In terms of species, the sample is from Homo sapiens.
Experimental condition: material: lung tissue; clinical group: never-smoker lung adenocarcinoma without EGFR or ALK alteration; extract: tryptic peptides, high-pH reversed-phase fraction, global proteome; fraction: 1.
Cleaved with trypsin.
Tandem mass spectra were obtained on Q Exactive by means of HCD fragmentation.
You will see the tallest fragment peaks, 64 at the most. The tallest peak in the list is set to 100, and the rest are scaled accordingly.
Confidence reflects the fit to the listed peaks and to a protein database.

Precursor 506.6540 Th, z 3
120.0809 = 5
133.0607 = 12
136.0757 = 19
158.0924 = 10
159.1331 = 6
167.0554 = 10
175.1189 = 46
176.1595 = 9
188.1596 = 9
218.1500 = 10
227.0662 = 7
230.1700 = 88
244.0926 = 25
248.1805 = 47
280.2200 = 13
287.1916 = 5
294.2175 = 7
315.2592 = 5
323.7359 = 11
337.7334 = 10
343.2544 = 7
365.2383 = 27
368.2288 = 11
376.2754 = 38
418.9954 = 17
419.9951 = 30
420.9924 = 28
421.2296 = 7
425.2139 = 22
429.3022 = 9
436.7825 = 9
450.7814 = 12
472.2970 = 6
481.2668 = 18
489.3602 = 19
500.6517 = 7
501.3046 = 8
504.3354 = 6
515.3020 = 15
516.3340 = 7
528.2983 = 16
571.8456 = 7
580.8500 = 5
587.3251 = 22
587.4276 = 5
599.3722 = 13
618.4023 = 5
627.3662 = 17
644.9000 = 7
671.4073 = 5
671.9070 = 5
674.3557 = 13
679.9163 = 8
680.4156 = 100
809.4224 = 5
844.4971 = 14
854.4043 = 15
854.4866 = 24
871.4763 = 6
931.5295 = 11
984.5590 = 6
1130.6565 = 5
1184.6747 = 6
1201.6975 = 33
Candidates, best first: {"[+229.1629]-K[+229.1629]SPEELK[+229.1629]": "fairly confident"}
Modifications: a TMT 6/10/11-plex tag on the N-terminus, a TMT 6/10/11-plex tag on K1 and a TMT 6/10/11-plex tag on K7
Formula: C60[13C]12H123N12[15N]3O19
Calculated mass: 1516.9433 Da
Precursor mass error: -2.1 ppm
Intensity explained: 23%
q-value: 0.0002
Protein match: Protein S100-G (S100G, P29377)
Protein's organism: Homo sapiens
Observed mass: 1516.940 Da
Ions assigned: 230.17 intact tag, 294.22 b1++, 337.73 b2++, 376.28 y1+, 450.78 b4++, 489.36 y2+, 500.65 prec-H2O+++, 515.30 b5++, 571.85 b6++, 587.43 b1+, 618.40 y3+, 844.50 y5+, 931.53 y6+